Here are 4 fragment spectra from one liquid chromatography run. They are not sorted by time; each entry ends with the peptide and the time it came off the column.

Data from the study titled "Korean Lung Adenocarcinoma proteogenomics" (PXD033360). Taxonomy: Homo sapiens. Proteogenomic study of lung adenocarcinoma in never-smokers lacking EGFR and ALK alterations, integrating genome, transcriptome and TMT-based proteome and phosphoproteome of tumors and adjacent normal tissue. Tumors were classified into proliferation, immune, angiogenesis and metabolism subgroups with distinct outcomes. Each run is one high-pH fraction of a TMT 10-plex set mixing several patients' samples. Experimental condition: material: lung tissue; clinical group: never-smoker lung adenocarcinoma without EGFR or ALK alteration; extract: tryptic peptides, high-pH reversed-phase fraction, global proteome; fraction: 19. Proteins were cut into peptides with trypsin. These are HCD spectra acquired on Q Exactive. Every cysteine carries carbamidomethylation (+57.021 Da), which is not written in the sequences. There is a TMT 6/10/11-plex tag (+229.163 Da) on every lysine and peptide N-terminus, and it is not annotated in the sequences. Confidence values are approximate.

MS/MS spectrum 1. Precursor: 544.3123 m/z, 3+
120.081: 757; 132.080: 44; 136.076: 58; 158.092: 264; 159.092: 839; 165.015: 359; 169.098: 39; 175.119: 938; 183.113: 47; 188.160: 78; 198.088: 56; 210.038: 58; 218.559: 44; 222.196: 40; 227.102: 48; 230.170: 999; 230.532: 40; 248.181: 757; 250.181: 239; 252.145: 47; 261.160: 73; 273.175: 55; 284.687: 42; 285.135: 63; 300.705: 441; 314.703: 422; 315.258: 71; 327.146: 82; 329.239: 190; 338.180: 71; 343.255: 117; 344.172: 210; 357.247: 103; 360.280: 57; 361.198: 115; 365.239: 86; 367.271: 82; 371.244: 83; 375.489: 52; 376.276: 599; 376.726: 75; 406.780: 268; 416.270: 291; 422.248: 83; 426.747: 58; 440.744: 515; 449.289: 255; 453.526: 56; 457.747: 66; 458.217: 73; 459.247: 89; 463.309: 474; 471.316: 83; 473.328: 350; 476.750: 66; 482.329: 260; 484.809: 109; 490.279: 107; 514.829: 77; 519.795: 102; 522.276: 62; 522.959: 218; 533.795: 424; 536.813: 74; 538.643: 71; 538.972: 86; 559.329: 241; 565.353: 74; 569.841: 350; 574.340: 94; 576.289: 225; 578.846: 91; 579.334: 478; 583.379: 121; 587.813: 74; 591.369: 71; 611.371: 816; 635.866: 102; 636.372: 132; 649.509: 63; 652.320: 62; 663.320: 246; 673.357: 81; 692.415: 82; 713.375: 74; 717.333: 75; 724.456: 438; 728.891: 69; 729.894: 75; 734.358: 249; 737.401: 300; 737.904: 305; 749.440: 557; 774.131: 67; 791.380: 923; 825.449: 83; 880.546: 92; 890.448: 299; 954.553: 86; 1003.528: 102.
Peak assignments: 175.119 (y1); 361.198 (y2); 576.289 (y4); 663.320 (y5); 734.358 (y6); 791.380 (y7); 890.448 (y8); 1003.528 (y9); 343.255 (b1); 250.181 (b2++); 314.703 (b3++); 371.244 (b4++); 449.289 (b6++); 484.809 (b7++); 578.846 (b9++); 635.866 (b10++); 158.092 (y1-NH3); 344.172 (y2-NH3); 458.217 (y3-NH3); 717.333 (y6-NH3); 482.329 (b2-NH3); 611.371 (b3-NH3); 724.456 (b4-NH3); 880.546 (b6-NH3); 569.841 (b9-H2O++); 315.258 (a1); 159.092 (immonium W); 230.170 (whole tag); 636.372 (b10++ isotope)
Leading candidate: LREIVGASTNWR
Reliability: 99%
Elution time: 136.0 minutes

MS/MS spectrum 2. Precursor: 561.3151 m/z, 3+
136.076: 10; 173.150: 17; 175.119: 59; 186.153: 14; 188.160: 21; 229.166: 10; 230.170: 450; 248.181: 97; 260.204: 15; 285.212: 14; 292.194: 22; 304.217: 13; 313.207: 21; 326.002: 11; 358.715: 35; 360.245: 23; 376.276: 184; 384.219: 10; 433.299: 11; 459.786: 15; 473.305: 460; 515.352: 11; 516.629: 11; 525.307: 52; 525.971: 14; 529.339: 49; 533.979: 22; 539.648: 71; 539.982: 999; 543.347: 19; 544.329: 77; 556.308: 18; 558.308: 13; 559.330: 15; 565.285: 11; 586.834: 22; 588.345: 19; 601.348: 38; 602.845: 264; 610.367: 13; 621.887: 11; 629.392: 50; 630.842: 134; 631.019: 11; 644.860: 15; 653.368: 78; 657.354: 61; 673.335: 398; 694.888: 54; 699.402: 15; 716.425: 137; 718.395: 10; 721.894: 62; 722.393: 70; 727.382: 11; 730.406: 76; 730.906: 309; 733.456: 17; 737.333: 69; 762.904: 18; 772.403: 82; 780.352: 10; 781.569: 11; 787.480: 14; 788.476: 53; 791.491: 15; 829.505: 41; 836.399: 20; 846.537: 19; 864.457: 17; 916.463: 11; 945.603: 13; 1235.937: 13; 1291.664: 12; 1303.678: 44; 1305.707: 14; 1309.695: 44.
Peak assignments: 376.276 (y1); 733.456 (y4); 846.537 (y5); 945.603 (y6); 473.305 (y6++); 559.330 (y8++); 602.845 (y9++); 653.368 (y10++); 565.285 (b3); 737.333 (b5); 836.399 (b6); 515.352 (y2-NH3); 629.392 (y3-NH3); 716.425 (y4-NH3); 358.715 (y4-NH3++); 829.505 (y5-NH3); 644.860 (y10-NH3++); 558.308 (b4-CH4SO); 673.335 (b5-CH4SO); 772.403 (b6-CH4SO); 539.982 (p-CH4SO+++); 230.170 (whole tag)
Leading candidate: M(ox)TSGDVLSNRK
Reliability: 99%
Elution time: 91.8 minutes

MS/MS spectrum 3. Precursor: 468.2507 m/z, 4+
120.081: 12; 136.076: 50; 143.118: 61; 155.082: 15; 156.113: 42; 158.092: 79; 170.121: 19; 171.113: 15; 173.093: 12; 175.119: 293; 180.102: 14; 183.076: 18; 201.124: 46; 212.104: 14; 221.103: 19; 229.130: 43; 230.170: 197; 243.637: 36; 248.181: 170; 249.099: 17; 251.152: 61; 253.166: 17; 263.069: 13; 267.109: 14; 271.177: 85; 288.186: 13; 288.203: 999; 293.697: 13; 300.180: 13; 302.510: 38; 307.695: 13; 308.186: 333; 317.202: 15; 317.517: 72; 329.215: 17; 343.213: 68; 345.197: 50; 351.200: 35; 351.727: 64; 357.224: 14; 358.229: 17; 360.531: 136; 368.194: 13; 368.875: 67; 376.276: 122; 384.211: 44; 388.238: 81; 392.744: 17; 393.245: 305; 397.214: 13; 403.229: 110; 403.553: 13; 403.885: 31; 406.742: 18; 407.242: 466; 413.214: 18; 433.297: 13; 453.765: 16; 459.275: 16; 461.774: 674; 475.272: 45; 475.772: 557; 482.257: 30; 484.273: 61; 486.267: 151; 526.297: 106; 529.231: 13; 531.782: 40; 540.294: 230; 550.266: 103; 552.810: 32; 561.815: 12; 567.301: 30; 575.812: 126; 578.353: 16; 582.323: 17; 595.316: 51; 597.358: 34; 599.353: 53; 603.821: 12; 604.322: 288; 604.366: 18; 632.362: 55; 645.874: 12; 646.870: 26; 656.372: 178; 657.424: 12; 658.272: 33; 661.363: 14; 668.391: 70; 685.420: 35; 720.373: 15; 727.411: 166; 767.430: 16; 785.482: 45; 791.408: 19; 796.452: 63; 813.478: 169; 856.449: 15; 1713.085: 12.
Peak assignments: 175.119 (y1); 288.203 (y2); 403.229 (y3); 550.266 (y4); 720.373 (y6); 791.408 (y7); 345.197 (b1); 251.152 (b2++); 307.695 (b3++); 685.420 (b4); 343.213 (b4++); 813.478 (b5); 407.242 (b5++); 475.772 (b6++); 317.517 (b6+++); 540.294 (b7++); 360.531 (b7+++); 575.812 (b8++); 384.211 (b8+++); 604.322 (b9++); 158.092 (y1-NH3); 271.177 (y2-NH3); 486.267 (y4-CH4SO); 599.353 (y5-CH4SO); 656.372 (y6-CH4SO); 727.411 (y7-CH4SO); 856.449 (y8-CH4SO); 484.273 (b2-NH3); 597.358 (b3-NH3); 668.391 (b4-NH3); 796.452 (b5-NH3); 531.782 (b7-NH3++); 567.301 (b8-NH3++); 595.316 (b9-H2O++); 317.202 (a1); 657.424 (a4); 785.482 (a5); 143.118 (internal GL-CO); 171.113 (internal GL); 249.099 (internal HE-H2O); 263.069 (internal M(ox)D); 267.109 (internal HE); 230.170 (whole tag)
Leading candidate: DRLAQHEAGLM(ox)DLR
Reliability: 99%
Elution time: 98.7 minutes

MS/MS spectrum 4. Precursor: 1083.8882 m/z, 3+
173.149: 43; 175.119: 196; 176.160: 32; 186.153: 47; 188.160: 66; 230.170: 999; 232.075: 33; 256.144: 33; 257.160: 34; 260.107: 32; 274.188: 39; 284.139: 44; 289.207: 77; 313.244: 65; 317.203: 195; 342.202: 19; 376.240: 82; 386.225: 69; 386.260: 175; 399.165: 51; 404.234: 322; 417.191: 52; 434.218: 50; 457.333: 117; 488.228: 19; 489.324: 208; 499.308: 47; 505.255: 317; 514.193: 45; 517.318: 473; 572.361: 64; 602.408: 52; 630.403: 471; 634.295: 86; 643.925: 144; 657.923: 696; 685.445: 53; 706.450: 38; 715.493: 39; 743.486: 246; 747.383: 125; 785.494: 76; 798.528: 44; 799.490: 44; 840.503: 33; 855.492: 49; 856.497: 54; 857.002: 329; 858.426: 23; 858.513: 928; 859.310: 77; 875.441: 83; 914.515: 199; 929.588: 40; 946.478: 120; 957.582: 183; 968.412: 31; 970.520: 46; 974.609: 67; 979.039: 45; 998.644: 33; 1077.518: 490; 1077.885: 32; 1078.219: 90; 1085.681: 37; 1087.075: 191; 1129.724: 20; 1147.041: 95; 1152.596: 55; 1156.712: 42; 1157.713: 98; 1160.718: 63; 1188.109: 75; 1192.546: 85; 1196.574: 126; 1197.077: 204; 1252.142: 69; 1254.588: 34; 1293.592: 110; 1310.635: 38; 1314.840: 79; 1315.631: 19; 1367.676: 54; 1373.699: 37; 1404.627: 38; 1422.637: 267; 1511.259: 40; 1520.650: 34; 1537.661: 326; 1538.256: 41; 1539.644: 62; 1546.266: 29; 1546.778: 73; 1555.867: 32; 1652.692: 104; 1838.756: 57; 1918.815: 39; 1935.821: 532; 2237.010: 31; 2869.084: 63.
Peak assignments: 175.119 (y1); 274.188 (y2); 434.218 (y3); 505.255 (y4); 634.295 (y5); 747.383 (y6); 875.441 (y7); 946.478 (y8); 1077.518 (y9); 1192.546 (y10); 1293.592 (y11); 1422.637 (y12); 1537.661 (y13); 1652.692 (y14); 1838.756 (y15); 1935.821 (y16); 968.412 (y16++); 1147.041 (y17++); 1196.574 (y18++); 1310.635 (y20++); 317.203 (b1); 404.234 (b2); 517.318 (b3); 630.403 (b4); 743.486 (b5); 858.513 (b6); 957.582 (b7); 1314.840 (b8); 657.923 (b8++); 706.450 (b9++); 799.490 (b10++); 857.002 (b11++); 914.515 (b12++); 979.039 (b13++); 1087.075 (b15++); 1152.596 (b16++); 1188.109 (b17++); 1252.142 (b18++); 257.160 (y2-NH3); 417.191 (y3-NH3); 488.228 (y4-NH3); 1404.627 (y12-H2O); 386.225 (b2-H2O); 499.308 (b3-H2O); 840.503 (b6-H2O); 970.520 (b13-NH3++); 289.207 (a1); 376.240 (a2); 489.324 (a3); 602.408 (a4); 715.493 (a5); 929.588 (a7); 1077.885 (p-H2O+++); 1078.219 (p-NH3+++); 232.075 (internal AC); 256.144 (internal PW-CO); 260.107 (internal CV); 284.139 (internal PW); 342.202 (internal LLD); 399.165 (internal PWD); 457.333 (internal VK); 514.193 (internal PWDD); 572.361 (internal DVK); 685.445 (internal LDVK); 230.170 (whole tag); 1197.077 (y18++ isotope)
Leading candidate: SSILLDVKPWDDETDMAQLEACVR
Reliability: 99%
Elution time: 169.8 minutes